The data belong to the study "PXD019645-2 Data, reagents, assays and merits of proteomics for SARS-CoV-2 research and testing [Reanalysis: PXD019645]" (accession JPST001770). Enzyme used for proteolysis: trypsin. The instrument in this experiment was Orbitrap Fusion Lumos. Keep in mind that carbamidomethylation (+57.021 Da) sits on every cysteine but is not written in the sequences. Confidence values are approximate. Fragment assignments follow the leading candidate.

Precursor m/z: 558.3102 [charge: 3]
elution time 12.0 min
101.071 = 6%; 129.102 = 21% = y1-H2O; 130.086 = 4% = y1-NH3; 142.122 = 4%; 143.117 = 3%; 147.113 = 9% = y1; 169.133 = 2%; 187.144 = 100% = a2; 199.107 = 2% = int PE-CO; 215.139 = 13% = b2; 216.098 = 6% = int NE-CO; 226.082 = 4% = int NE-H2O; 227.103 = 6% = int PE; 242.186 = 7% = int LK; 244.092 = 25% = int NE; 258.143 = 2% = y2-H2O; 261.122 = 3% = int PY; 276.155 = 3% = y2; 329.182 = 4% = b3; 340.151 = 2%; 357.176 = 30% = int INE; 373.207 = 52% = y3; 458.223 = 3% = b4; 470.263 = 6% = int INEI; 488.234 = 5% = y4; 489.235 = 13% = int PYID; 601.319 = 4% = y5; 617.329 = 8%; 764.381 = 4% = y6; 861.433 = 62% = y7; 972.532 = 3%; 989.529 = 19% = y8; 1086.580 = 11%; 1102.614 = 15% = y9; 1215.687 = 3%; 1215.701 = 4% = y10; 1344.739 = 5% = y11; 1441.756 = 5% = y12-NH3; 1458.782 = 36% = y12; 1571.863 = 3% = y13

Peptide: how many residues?
Number of residues: 14.

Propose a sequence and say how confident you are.
TINEILKPYIDPEK
Estimated confidence: 0.99